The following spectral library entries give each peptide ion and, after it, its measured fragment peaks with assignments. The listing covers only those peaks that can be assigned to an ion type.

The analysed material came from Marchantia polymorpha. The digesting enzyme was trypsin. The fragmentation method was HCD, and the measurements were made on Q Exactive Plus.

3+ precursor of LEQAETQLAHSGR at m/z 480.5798
(101.071) 791 [immonium Q]
(102.055) 413 [immonium E]
(110.072) 210 [immonium H]
(175.119) 529 [y1]
(215.139) 999 [a2]
(232.140) 210 [y2]
(243.134) 381 [b2]
(319.172) 304 [y3]
(435.235) 325 [y8++]
(456.229) 381 [y4]
(490.751) 160 [y9-H2O++]
(499.755) 181 [y9++]
(527.270) 658 [y5]
(535.272) 262 [y10++]
(590.296) 480 [y11-H2O++]
(590.789) 407 [y11-NH3++]
(599.302) 158 [y11++]
(640.351) 373 [y6]
(768.411) 178 [y7]
(869.453) 265 [y8]
Confidence: 99%

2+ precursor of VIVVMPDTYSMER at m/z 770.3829
(104.053) 31 [immonium M]
(136.075) 81 [immonium Y]
(171.148) 65 [internal-VV-CO]
(175.118) 71 [y1]
(185.164) 329 [a2]
(199.143) 114 [internal-VV]
(213.159) 596 [b2]
(231.116) 35 [internal-VM]
(312.227) 575 [b3]
(330.185) 73 [internal-VVM]
(383.299) 74 [a4]
(411.296) 237 [b4]
(443.268) 83 [internal-IVVM]
(499.714) 133 [y8++]
(565.235) 67 [y9++]
(786.344) 164 [y6]
(901.372) 44 [y7]
(998.422) 999 [y8]
(1129.462) 411 [y9]
(1228.529) 311 [y10]
(1327.601) 199 [y11]
Confidence: 99%